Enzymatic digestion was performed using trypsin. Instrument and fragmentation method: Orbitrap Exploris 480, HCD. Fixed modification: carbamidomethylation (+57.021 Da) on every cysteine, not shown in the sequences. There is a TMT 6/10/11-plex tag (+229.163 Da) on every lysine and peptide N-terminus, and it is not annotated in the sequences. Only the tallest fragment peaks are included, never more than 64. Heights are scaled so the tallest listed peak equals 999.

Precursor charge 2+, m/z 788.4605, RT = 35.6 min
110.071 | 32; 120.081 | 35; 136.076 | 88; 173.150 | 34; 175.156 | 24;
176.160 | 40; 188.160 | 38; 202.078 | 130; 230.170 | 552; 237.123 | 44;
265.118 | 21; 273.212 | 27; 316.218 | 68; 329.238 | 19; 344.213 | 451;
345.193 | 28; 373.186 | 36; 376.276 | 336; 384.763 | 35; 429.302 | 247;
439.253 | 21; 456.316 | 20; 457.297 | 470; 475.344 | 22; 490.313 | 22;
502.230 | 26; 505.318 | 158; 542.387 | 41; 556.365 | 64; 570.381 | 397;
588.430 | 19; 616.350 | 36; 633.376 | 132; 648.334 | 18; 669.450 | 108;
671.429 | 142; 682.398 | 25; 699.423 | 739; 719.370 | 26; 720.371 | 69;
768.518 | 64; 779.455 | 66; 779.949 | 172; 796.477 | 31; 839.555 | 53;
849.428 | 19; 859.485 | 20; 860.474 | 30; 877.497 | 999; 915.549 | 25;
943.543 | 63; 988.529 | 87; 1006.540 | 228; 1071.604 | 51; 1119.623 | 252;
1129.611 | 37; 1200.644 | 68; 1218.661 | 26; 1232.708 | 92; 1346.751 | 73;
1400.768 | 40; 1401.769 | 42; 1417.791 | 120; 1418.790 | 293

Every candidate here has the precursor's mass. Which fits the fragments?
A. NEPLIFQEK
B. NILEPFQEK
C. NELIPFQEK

B, which is NILEPFQEK. Per candidate, the matched b and y ions number 9 for A, 16 for B and 12 for C.

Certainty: confident, 99%
Fragment ions: immonium F 120.081; cleaved tag 230.170; a1 316.218; b1 344.213; int PFQ 373.186; y1 376.276; a2 429.302; y5^2+ 439.253; b2 457.297; int EPFQ 502.230; y2 505.318; a3 542.387; b3 570.381; y3-NH3 616.350; y3 633.376; a4 671.429; b4-NH3 682.398; b4 699.423; p-H2O^2+ 779.455; p-NH3^2+ 779.949; b5 796.477; y5-H2O 859.485; y5-NH3 860.474; y5 877.497; a6 915.549; b6 943.543; y6-H2O 988.529; y6 1006.540; b7 1071.604; y7 1119.623; b8 1200.644; y8 1232.708